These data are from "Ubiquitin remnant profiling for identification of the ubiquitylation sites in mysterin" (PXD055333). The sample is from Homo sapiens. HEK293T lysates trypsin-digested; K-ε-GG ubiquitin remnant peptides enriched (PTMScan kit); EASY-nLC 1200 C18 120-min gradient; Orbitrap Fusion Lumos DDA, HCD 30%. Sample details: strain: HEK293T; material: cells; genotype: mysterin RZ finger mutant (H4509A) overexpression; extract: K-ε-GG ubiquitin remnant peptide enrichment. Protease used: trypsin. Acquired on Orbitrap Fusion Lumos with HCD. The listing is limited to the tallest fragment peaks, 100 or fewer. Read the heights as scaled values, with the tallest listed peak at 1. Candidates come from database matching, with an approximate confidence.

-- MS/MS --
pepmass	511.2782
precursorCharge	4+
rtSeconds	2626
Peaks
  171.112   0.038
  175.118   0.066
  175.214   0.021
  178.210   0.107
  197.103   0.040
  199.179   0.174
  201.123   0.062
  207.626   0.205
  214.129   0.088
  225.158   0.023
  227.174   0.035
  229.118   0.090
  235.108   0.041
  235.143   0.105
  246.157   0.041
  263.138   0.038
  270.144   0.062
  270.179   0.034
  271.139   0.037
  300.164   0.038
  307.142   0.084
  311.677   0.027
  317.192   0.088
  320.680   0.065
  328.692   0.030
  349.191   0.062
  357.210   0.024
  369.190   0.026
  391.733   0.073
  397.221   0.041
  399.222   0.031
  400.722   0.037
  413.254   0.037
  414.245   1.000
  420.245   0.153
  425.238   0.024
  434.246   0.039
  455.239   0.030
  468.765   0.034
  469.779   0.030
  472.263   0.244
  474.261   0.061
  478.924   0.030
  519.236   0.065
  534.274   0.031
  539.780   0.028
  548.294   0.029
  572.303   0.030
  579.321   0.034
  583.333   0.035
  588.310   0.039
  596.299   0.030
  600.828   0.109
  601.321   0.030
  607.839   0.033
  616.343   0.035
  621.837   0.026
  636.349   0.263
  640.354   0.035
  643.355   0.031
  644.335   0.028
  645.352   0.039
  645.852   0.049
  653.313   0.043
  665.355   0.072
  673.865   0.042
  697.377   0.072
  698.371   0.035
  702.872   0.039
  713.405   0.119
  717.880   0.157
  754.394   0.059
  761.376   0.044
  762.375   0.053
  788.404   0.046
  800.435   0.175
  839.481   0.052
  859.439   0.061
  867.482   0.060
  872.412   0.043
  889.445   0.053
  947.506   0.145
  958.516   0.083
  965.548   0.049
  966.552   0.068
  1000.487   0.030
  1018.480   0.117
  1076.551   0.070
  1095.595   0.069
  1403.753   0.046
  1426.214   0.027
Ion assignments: 414.25 y(4), 636.35 y(11)-17(2+), 207.63 y(4)(2+), 800.44 y(7), 947.51 y(8), 713.41 y(6), 229.12 int. VE, 214.13 b(2), 317.19 y(3), 697.38 b(6), 665.36 b(12)(2+), 1076.55 y(9), 1095.60 b(10), 966.55 b(9), 175.12 y(1), 349.19 b(6)(2+), 201.12 int. VE-28, 474.26 y(8)(2+), 867.48 b(8), 754.39 b(7), 839.48 a(8), 397.22 y(4)-17, 246.16 y(2), 235.11 int. FS, 197.10 b(2)-17, 434.25 b(8)(2+), 588.31 y(10)(2+), 171.11 int. GI, 300.16 y(3)-17, 400.72 y(7)(2+), 399.22 int. GIVE, 455.24 b(5), 328.69 y(5)(2+), 548.29 b(10)(2+), 539.78 b(10)-17(2+), 369.19 b(7)-17(2+), 621.84 b(11)(2+), 425.24 b(8)-18(2+), 357.21 y(6)(2+)
Sequences that fit:
1) GRPSGK[GG]GIVEFSGK[GG]PAAR [probable, 85%]
2) other [unlikely, 15%]
Formula: C87H144N30O27; Error: +1.0 ppm